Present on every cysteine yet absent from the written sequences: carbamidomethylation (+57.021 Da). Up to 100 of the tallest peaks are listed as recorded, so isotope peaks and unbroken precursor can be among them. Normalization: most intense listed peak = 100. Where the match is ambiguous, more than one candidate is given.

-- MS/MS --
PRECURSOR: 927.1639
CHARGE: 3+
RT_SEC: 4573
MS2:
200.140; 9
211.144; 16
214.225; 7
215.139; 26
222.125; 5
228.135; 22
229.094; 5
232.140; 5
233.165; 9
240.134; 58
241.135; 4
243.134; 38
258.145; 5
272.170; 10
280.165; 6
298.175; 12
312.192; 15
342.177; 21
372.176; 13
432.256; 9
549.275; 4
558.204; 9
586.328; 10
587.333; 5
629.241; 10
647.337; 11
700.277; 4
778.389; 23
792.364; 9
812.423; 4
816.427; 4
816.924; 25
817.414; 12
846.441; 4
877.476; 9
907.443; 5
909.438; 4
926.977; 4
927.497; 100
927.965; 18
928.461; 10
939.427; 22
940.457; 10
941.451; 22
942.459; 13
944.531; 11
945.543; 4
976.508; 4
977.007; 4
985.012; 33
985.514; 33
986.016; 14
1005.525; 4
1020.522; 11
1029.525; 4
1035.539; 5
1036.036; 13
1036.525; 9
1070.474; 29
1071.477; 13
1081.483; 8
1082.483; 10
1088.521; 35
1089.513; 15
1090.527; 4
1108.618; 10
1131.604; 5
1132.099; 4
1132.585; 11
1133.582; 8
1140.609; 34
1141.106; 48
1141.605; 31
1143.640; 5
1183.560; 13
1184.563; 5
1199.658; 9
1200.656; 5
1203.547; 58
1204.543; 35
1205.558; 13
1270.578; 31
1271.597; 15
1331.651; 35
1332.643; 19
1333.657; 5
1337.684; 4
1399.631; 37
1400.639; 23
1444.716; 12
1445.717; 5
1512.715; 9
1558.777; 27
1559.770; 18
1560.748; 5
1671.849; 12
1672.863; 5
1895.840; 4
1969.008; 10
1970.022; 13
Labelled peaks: 232.140 is y2 +GR | 432.256 is y4 +SI | 778.389 is y7 +MTN | 941.451 is y8 +Y | 1088.521 is y9 +F | 1203.547 is y10 +D | 1331.651 is y11 +K | 1444.716 is y12 +L | 1558.777 is y13 +N | 1671.849 is y14 +L | 1969.008 is y17 +PSL | 985.012 is y17²⁺ | 1035.539 is y18²⁺ +T | 1140.609 is y20²⁺ +PL | 243.134 is b2 +LE | 372.176 is b3 +E | 1108.618 is b10 | 976.508 is y17-NH3²⁺ | 1131.604 is y20-H2O²⁺ | 215.139 is a2 | 240.134 is internal-SIG-H2O | 258.145 is internal-SIG | 280.165 is internal-PSL-H2O | 298.175 is internal-PSL | 312.192 is internal-PLT | 241.135 is internal-SIG-H2O 13C | 942.459 is y8 13C | 977.007 is y17-NH3²⁺ 13C | 985.514 is y17²⁺ 13C | 986.016 is y17²⁺ 13C2 | 1036.036 is y18²⁺ 13C | 1132.099 is y20-H2O²⁺ 13C | 1141.106 is y20²⁺ 13C | 1141.605 is y20²⁺ 13C2 | 1204.543 is y10 13C | 1332.643 is y11 13C | 1333.657 is y11 13C2 | 1445.717 is y12 13C | 1559.770 is y13 13C | 1672.863 is y14 13C | 1970.022 is y17 13C
Best hit: LEEKPLTPSLLNLKDFYMTNSIGR
Estimated probability: 99%
Monoisotopic mass: 2778.4626 Da
Precursor mass error: +2.6 ppm
Matched intensity: 52%
Backbone bonds with an ion: 15 of 23
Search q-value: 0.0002
Protein's organism: Dreissena polymorpha
Measured neutral mass: 2778.470 Da

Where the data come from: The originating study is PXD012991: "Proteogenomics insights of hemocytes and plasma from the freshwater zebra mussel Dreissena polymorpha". Sample: Dreissena polymorpha. Digested with trypsin. Note that the instrument was Q Exactive.